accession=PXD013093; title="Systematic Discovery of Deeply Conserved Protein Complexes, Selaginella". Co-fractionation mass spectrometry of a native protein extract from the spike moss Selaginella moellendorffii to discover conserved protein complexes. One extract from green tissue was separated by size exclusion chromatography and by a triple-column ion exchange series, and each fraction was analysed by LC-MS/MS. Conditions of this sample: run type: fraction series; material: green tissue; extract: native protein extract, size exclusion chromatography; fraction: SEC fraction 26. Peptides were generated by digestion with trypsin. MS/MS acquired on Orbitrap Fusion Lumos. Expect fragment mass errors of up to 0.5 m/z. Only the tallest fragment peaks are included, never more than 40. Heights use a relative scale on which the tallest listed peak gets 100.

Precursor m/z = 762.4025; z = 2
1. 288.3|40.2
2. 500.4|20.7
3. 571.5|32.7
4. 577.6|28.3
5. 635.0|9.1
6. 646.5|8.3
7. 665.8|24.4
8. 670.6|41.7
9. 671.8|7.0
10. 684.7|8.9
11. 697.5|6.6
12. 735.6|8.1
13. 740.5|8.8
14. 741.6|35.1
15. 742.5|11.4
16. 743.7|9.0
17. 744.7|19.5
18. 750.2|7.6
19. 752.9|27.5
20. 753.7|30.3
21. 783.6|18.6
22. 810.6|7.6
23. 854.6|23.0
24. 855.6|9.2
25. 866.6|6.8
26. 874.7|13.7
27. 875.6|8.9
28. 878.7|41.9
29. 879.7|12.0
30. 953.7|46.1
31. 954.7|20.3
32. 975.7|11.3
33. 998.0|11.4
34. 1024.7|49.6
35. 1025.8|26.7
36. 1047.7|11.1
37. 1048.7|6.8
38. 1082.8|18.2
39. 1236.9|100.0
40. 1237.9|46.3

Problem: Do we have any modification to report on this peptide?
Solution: No, none.

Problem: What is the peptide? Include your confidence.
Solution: ALADAGFHAVAPDLR, almost certain, 99%

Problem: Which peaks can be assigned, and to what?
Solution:
y2 288.3
y4 500.4
y5 571.5
y6 670.6
y7 741.6
y8 878.7
y9 1025.8
y10 1082.8
y11^2+ 577.6
y12^2+ 635.0
b7 646.5
b8 783.6
b9 854.6
b10 953.7
b11 1024.7
b13 1236.9
p-H2O^2+ 753.7
y6 isotope 671.8
y7 isotope 742.5
b9 isotope 855.6
y8 isotope 879.7
b10 isotope 954.7
b13 isotope 1237.9